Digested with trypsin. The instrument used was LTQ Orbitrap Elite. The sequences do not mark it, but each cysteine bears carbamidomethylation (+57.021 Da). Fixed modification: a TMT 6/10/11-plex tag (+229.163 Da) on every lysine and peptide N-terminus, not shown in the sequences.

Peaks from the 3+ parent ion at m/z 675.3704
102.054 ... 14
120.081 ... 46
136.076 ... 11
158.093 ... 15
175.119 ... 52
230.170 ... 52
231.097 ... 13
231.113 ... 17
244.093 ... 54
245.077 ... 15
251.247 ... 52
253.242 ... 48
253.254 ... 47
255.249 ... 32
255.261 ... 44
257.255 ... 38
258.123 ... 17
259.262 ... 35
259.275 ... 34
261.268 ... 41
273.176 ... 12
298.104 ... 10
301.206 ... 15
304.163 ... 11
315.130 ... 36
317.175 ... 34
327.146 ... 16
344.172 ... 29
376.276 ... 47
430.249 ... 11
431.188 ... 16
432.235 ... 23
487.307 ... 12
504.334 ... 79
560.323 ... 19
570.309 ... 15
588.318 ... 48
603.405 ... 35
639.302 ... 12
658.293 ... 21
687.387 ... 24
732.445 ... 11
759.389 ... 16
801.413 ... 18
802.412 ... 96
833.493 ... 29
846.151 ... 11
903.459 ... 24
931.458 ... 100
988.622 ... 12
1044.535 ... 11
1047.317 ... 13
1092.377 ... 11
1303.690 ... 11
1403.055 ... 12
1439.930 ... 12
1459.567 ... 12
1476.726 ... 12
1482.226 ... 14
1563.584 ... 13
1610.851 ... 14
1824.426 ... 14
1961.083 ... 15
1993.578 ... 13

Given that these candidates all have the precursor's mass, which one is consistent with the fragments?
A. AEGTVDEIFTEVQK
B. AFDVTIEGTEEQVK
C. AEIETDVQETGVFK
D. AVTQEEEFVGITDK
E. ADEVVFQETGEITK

A, AEGTVDEIFTEVQK.

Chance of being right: 99%
Interpreted peaks:
102.054  immonium E
120.081  immonium F
230.170  cleaved tag
301.206  b1
376.276  y1
430.249  b2
487.307  y2-17
504.334  y2
560.323  a4
570.309  b4-18
588.318  b4
603.405  y3
687.387  b5
732.445  y4
802.412  b6
833.493  y5
903.459  a7
931.458  b7
1044.535  b8